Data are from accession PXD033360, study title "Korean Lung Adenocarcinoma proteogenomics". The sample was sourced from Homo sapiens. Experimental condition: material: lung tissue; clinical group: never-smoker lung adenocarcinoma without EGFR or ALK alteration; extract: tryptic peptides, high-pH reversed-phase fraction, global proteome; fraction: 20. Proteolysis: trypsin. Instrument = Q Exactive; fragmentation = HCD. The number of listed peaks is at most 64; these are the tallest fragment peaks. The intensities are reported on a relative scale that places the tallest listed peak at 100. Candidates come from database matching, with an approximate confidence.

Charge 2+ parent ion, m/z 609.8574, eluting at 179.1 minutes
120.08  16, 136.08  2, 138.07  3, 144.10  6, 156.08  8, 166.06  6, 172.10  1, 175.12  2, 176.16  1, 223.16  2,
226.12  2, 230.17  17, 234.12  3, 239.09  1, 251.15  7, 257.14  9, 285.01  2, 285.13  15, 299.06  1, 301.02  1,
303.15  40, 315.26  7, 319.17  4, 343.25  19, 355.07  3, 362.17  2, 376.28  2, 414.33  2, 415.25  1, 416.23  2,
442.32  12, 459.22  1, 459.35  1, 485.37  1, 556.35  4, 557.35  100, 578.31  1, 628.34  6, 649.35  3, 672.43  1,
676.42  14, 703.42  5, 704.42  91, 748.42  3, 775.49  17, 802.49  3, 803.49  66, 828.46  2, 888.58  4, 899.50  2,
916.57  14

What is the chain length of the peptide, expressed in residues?
Residue count: 8.

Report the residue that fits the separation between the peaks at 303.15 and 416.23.
The peaks are 113.08 apart, matching leucine or isoleucine (L/I) with residue mass 113.08.

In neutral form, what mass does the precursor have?
The expression (m/z − 1.00728) × 2 evaluates to 1217.700 Da.

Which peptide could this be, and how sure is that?
(tmt)-LVDFVIHF
How sure: 99%

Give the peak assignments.
120.08 imm. F, 223.16 internal IH-CO, 230.17 tag ion, 251.15 internal IH, 285.13 y2-H2O, 303.15 y2, 315.26 a1, 343.25 b1, 362.17 internal VDF, 414.33 a2, 416.23 y3, 442.32 b2, 557.35 b3, 676.42 a4, 704.42 b4, 775.49 a5, 803.49 b5, 888.58 a6, 916.57 b6

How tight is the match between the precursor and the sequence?
Calculation gives m/z 609.8578, hence an error of -0.7 ppm.

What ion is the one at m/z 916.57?
The peak at m/z 916.57 comes from b6, that is, the first 6 residues (LVDFVI), charge 1+.